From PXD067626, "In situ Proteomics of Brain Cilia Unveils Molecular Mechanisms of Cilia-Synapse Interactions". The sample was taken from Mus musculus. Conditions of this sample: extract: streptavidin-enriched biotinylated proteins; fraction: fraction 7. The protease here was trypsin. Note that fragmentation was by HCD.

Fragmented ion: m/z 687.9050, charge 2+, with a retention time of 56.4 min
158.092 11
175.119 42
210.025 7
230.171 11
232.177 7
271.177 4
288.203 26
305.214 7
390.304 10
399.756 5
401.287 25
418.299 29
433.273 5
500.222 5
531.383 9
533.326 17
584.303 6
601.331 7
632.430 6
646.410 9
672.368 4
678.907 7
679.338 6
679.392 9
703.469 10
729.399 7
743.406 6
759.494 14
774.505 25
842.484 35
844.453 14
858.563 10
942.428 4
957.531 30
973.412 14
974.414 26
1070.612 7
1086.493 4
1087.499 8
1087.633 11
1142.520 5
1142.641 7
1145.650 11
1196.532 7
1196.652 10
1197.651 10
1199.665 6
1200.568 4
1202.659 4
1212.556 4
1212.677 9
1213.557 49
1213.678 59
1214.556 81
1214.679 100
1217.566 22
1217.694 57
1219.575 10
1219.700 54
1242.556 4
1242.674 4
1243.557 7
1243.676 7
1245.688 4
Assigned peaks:
  175.119 y1 +R
  729.399 y7
  842.484 y8 +I
  418.299 b1 +[+304.2071]-I
  533.326 b2 +D
  646.410 b3 +I
  759.494 b4 +L
  858.563 b5 +V
  158.092 y1-NH3
  500.222 y5-NH3
  390.304 a1
  678.907 parent-H2O²⁺
  679.392 parent-NH3²⁺
  305.214 intact tag
Best candidate: [+304.2071]-IDILVNNGGR (firm, 99%)
Mods: a TMTpro tag on the N-terminus
Chemical formula: C53[13C]7H104N16[15N]2O18
Calculated mass: 1373.7952 Da
Explained intensity: 20%
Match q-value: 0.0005
Protein: Dehydrogenase/reductase SDR family member 7 (Dhrs7, Q9CXR1)
Measured neutral mass: 1373.795 Da